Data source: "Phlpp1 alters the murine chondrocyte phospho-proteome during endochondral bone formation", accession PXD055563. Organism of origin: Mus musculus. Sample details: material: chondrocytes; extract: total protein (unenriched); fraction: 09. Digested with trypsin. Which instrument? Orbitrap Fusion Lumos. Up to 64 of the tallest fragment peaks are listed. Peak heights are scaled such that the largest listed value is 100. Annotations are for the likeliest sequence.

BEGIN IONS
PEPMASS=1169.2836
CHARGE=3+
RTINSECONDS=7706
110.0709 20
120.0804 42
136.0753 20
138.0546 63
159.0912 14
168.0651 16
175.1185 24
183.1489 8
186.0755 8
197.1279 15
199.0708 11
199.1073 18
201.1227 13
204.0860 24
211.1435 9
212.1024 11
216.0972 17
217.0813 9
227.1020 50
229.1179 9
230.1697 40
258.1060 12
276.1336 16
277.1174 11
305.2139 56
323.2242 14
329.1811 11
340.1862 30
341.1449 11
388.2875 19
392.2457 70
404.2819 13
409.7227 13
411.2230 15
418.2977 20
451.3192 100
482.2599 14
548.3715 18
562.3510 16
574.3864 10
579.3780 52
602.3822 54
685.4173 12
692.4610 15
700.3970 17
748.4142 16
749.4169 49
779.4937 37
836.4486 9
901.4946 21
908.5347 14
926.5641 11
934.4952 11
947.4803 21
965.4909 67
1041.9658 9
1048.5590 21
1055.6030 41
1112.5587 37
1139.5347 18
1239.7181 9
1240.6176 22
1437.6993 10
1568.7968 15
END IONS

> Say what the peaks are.
y1	451.3192
y2	579.3780
y3	692.4610
y4	779.4937
y5	908.5347
y6	1055.6030
y8	1239.7181
b1	392.2457
b3	602.3822
b4	749.4169
b5	836.4486
b6	965.4909
b7	1112.5587
b8	1240.6176
b11	1568.7968
y2-NH3	562.3510
b4-CH4SO	685.4173
b6-CH4SO	901.4946
b6-H2O	947.4803
b7-CH4SO	1048.5590
b10-H2O	1437.6993
a3	574.3864
int. PL-CO	183.1489
int. SE-H2O	199.0708
int. PE-CO	199.1073
int. IS	201.1227
int. PL	211.1435
int. NP	212.1024
int. QS	216.0972
int. SE	217.0813
int. PE	227.1020
int. FQ	276.1336
int. EF	277.1174
int. SQI	329.1811
int. PEL	340.1862
int. NPE	341.1449
int. PELA	411.2230
int. PELAA	482.2599
imm(F)	120.0804
intact tag	305.2139

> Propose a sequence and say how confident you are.
#1 [TMTpro]-SPLM[Oxidation]SEFQSQISSNPELAAIFESIQK[TMTpro]: 99%

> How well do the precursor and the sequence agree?
The error is -0.5 ppm, given a calculated m/z of 1169.2842.

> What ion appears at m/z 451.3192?
mz=451.3192; ion=y1; description=the last residue (K), charge 1+

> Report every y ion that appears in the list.
y1, y2, y3, y4, y5, y6 and y8.

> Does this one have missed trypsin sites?
No, none.